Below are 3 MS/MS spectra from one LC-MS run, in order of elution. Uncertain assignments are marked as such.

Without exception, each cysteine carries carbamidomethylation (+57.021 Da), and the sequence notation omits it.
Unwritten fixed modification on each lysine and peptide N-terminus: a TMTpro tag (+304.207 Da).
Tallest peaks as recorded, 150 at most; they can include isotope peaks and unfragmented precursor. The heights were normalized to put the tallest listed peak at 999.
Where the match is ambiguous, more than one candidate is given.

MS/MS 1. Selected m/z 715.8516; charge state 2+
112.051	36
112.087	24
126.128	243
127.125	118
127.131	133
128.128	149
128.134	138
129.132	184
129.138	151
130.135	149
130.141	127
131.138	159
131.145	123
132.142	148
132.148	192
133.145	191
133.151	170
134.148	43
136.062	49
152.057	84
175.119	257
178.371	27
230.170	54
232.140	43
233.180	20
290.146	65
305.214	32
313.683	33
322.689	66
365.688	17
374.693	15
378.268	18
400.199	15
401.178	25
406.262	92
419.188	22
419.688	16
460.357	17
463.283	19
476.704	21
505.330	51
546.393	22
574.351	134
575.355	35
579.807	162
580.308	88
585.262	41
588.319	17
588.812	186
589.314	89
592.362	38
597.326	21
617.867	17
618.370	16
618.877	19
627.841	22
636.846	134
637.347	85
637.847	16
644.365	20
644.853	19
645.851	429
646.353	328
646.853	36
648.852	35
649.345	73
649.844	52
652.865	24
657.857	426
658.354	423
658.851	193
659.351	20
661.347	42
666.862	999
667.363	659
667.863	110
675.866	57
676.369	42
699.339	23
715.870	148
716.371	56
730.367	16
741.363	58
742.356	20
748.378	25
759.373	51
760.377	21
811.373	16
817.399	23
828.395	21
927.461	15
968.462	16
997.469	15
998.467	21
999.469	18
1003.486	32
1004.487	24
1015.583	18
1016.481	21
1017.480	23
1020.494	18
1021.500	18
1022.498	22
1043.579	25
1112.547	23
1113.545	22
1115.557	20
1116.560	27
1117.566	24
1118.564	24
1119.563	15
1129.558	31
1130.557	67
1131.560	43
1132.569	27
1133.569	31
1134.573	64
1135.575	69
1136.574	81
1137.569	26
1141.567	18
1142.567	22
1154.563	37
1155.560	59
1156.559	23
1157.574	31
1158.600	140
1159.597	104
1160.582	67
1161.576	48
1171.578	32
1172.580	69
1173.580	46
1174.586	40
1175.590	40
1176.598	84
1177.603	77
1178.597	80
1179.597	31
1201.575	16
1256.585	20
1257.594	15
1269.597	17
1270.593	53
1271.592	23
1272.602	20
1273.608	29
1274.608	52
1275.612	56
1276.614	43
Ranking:
1) TVS[Phospho]PSREDR	0.95
2) TVSPS[Phospho]REDR	0.05
The fragments leave the site open.
Modifications: phosphorylation on S3
Precursor mass error: -0.0 ppm
Share of listed intensity explained: 50%
Bonds covered: 6 of 8
From protein: Acetyl-CoA carboxylase 2 (Acacb, E9Q4Z2)
Residues whose order the peaks leave open: P4-R6
Explained peaks for the leading candidate:
ion	m/z
imm(R-NH3)	112.09
reporter	126.13
reporter	127.13
reporter	127.13
reporter	128.13
reporter	128.13
reporter	129.13
reporter	129.14
reporter	130.14
reporter	130.14
reporter	131.14
reporter	131.15
reporter	132.14
reporter	132.15
reporter	133.15
reporter	133.15
reporter	134.15
y1	175.12
y2	290.15
tag ion	305.21
a1	378.27
y3-H2O	401.18
b1	406.26
y3	419.19
b2	505.33
b3-H3PO4	574.35
b3-H3PO4 isotope	575.36
b8-H3PO4²⁺	579.81
b8-H3PO4²⁺ isotope	580.31
int PSRED	585.26
prec-H3PO4²⁺	666.86
prec-H3PO4²⁺ isotope	667.36
prec-H3PO4²⁺ 2nd isotope	667.86
y6-H2O	741.36
y6	759.37
y6 isotope	760.38
y7-H3PO4	828.40
y8-H3PO4	927.46
b7-H3PO4	1043.58
b7	1141.57
b7 isotope	1142.57
b8-H3PO4	1158.60
b8-H3PO4 isotope	1159.60
b8	1256.59
b8 isotope	1257.59

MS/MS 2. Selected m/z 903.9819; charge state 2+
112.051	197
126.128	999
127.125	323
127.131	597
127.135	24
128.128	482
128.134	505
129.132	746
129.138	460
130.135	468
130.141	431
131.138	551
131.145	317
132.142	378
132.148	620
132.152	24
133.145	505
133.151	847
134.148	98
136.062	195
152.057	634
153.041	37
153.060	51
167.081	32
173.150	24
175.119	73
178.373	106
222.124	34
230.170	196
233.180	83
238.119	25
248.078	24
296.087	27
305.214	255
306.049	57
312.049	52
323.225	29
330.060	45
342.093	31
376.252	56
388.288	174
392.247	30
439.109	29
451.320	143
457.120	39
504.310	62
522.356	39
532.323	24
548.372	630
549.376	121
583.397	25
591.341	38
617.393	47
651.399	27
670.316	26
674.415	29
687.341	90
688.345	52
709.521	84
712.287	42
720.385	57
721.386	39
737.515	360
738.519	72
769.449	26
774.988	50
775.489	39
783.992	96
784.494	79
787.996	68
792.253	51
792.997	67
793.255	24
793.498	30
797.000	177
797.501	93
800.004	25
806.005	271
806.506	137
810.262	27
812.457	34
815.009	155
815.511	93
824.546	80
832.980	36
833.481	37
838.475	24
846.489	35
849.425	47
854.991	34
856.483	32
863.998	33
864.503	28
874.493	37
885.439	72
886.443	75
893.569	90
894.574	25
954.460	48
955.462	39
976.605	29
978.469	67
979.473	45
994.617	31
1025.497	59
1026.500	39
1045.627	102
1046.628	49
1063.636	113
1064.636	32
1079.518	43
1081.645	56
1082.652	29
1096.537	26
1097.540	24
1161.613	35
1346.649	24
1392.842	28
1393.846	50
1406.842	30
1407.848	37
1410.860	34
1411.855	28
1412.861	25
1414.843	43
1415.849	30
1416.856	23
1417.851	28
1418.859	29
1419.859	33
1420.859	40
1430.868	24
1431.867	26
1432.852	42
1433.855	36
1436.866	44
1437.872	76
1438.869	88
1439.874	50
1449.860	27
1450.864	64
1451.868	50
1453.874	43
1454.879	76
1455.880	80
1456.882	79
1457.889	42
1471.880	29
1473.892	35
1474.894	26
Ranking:
1) KSS[Phospho]TS[Phospho]PK	0.75
2) KSST[Phospho]S[Phospho]PK	0.25
The fragments leave the site open.
Explained peaks for the leading candidate:
ion	m/z
reporter	126.13
reporter	127.13
reporter	127.13
reporter	127.14
reporter	128.13
reporter	128.13
reporter	129.13
reporter	129.14
reporter	130.14
reporter	130.14
reporter	131.14
reporter	131.15
reporter	132.14
reporter	132.15
reporter	132.15
reporter	133.15
reporter	133.15
reporter	134.15
tag ion	305.21
y1	451.32
y2	548.37
y2 isotope	549.38
y3-H3PO4	617.39
b6-NH3²⁺	670.32
a1	709.52
b1	737.52
b1 isotope	738.52
b2	824.55
prec-H3PO4²⁺	854.99
y5-H3PO4	885.44
y5-H3PO4 isotope	886.44
b3-H3PO4	893.57
b3-H3PO4 isotope	894.57
b4-H3PO4	994.62
b5-H3PO4	1161.61

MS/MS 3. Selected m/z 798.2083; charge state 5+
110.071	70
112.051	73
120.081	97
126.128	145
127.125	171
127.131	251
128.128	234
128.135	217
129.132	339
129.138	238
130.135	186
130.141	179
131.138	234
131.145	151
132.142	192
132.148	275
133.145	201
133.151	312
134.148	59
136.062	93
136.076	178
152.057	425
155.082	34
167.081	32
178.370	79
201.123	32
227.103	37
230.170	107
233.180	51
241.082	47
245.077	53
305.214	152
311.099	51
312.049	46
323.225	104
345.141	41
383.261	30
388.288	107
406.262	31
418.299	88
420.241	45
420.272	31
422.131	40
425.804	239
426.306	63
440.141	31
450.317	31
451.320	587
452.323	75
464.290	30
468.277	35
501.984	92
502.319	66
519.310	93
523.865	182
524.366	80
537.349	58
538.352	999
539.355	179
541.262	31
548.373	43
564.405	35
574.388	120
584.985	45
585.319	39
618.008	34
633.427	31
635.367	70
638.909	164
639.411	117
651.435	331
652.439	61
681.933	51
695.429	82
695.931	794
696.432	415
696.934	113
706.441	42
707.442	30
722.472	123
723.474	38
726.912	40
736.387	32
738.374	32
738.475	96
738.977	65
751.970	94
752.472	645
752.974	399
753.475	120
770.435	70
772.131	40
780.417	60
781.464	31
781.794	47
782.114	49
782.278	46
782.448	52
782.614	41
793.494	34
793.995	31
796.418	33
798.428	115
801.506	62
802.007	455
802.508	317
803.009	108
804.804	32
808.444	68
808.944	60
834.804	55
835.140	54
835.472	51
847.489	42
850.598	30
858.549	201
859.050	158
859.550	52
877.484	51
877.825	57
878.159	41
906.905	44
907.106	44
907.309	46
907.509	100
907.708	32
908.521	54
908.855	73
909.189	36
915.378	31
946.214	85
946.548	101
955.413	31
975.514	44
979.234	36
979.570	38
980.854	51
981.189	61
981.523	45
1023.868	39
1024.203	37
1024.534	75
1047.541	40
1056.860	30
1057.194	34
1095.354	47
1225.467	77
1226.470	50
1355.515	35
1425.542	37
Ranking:
1) IKPVTENLVLPSHTGFCQS[Phospho]S[Phospho]GDEALSK	0.30
2) IKPVTENLVLPS[Phospho]HTGFCQS[Phospho]SGDEALSK	0.20
3) IKPVTENLVLPS[Phospho]HTGFCQSS[Phospho]GDEALSK	0.15
4) IKPVTENLVLPSHT[Phospho]GFCQS[Phospho]SGDEALSK	0.15
5) anything else	0.20
The fragments leave the site open.
Explained peaks for the leading candidate:
ion	m/z
imm(H)	110.07
imm(F)	120.08
reporter	126.13
reporter	127.13
reporter	127.13
reporter	128.13
reporter	128.14
reporter	129.13
reporter	129.14
reporter	130.14
reporter	130.14
reporter	131.14
reporter	131.15
reporter	132.14
reporter	132.15
reporter	133.15
reporter	133.15
reporter	134.15
int VT	201.12
int DE	245.08
tag ion	305.21
int TEN	345.14
b1	418.30
b2²⁺	425.80
b2²⁺ isotope	426.31
y1	451.32
y1 isotope	452.32
b4²⁺	523.87
b4²⁺ isotope	524.37
y2	538.35
y2 isotope	539.36
int PVTEN	541.26
b5²⁺	574.39
y3-H2O	633.43
b6²⁺	638.91
b6²⁺ isotope	639.41
y3	651.44
y3 isotope	652.44
b7²⁺	695.93
b7²⁺ isotope	696.43
b7²⁺ 2nd isotope	696.93
y4	722.47
y4 isotope	723.47
b8²⁺	752.47
b8²⁺ isotope	752.97
b8²⁺ 2nd isotope	753.48
b16³⁺	781.46
b16³⁺ isotope	781.79
b9-NH3²⁺	793.49
b9-NH3²⁺ isotope	794.00
b9²⁺	802.01
b9²⁺ isotope	802.51
b9²⁺ 2nd isotope	803.01
b17³⁺	834.80
b17³⁺ isotope	835.14
b17³⁺ 2nd isotope	835.47
b2	850.60
b10²⁺	858.55
b10²⁺ isotope	859.05
b10²⁺ 2nd isotope	859.55
b18³⁺	877.48
b18³⁺ isotope	877.83
b18³⁺ 2nd isotope	878.16

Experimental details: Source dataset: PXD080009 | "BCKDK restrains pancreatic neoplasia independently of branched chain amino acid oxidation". Material from Mus musculus was analysed. Sample conditions: material: pancreas tissue; extract: phosphopeptide enrichment (Fe-NTA). Enzyme: trypsin. Peptides were fragmented with HCD and the spectra were recorded on Orbitrap Fusion Lumos.